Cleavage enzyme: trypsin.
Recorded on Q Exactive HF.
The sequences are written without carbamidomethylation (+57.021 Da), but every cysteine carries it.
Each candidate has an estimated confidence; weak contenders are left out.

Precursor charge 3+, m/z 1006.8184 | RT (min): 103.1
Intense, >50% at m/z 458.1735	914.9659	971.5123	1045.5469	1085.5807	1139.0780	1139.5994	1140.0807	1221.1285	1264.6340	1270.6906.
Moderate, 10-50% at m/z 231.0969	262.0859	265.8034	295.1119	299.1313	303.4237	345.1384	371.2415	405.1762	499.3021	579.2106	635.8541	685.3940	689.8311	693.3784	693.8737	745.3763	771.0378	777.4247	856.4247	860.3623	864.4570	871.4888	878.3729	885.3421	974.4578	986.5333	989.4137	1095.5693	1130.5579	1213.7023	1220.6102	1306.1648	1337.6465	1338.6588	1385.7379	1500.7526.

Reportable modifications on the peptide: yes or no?
Yes, modified as follows: oxidation on M4 and deamidation on N15.

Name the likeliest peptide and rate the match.
TENM[Oxidation]SYSTFITNLDN[Deamidated]GKVDSVSVQPVR
ID confidence: 99%

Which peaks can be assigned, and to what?
- 231.0969: b2
- 262.0859: int(NM[Oxidation])
- 345.1384: b3
- 371.2415: y3
- 499.3021: y4
- 579.2106: b5
- 635.8541: y12²⁺
- 685.3940: y6
- 693.3784: y13²⁺
- 693.8737: y13²⁺ isotope
- 864.4570: y16²⁺
- 871.4888: y8
- 914.9659: y17²⁺
- 971.5123: y18²⁺
- 986.5333: y9
- 1085.5807: y10
- 1095.5693: y20²⁺
- 1130.5579: y21-NH3²⁺
- 1139.0780: y21²⁺
- 1213.7023: y11
- 1220.6102: y22²⁺
- 1270.6906: y12
- 1337.6465: y24²⁺
- 1385.7379: y13
- 1500.7526: y14

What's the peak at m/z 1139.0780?
The peak at m/z 1139.0780 comes from y21²⁺, that is, the last 21 residues (STFITNLDNGKVDSVSVQPVR), charge 2+.

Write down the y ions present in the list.
y3, y4, y6, y8, y9, y10, y11, y12, y13, y14, y16, y17, y18, y20, y21, y22 and y24.